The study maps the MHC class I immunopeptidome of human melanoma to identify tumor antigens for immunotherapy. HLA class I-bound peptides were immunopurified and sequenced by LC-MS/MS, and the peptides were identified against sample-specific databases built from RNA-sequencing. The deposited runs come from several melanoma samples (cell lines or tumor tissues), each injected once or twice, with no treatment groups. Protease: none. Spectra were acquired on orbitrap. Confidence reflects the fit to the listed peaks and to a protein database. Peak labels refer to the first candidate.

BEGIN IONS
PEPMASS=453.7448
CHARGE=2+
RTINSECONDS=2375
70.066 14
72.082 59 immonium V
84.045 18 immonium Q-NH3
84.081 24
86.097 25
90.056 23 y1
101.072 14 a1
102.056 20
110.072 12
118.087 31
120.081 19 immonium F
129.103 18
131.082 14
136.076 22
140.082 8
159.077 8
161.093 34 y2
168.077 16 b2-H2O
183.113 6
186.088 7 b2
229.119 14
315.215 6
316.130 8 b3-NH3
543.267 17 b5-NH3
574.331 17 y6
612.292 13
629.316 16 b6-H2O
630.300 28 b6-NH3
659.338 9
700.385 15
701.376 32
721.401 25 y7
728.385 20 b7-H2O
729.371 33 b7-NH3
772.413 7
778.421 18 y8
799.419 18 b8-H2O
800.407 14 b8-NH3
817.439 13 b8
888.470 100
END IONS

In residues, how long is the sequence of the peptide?
9 residues.

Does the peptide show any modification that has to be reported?
No, none.

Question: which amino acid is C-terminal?
A = alanine.

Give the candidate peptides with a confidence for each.
QGFARSVAA - 99%

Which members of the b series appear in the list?
b2 and b8.